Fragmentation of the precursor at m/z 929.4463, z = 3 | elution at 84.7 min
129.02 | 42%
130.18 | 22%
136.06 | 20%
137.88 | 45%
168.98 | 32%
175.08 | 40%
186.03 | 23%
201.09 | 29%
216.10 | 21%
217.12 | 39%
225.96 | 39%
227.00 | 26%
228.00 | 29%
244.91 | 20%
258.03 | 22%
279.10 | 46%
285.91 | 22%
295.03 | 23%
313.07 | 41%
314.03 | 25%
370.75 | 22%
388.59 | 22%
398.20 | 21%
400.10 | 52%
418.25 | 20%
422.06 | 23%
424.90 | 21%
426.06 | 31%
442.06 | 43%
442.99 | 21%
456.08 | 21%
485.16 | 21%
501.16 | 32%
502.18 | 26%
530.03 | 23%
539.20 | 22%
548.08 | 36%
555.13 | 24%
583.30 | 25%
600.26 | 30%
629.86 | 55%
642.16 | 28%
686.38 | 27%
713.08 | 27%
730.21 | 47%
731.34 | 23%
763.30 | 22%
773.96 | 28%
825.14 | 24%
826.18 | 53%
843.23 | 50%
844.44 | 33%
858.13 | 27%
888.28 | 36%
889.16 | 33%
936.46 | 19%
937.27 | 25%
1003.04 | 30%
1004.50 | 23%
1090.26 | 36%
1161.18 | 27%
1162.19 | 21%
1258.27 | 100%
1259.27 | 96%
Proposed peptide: SKSEANLIPSQEPFPASDNSGETPQR, very high, 99%
PTMs: none | Precursor error: +0.6 ppm | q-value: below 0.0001 | Source protein: Acetyl-CoA carboxylase 2 (ACACB, O00763) | Organism: Homo sapiens | Order not fixed by the main ion series: S1-K2, S3-L7, P9-F14, S20-E22, P24-Q25
Marked peaks: 175.08 y1 | 216.10 b2 | 285.91 b3-NH3 or y2-NH3 | 400.10 y3 | 422.06 b8^2 | 485.16 b5-H2O | 501.16 y4 | 629.86 y12^2 or y5 | 713.08 b7-NH3 | 730.21 b7 | 731.34 b7+i | 773.96 y7 | 825.14 b8-H2O | 843.23 b8 | 888.28 y8 | 1003.04 y9 | 1090.26 y10 | 1161.18 y11 | 1162.19 y11+i | 1258.27 y12 | 1259.27 y12+i

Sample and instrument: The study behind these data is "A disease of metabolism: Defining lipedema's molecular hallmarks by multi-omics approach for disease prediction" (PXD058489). The sample was obtained from Homo sapiens. Sample details: run type: fraction series; material: subcutaneous adipose tissue; fraction: gel slice 1. Digestion protease: trypsin. MS/MS acquired on Orbitrap Fusion Lumos. Expect fragment mass errors of up to 0.5 m/z.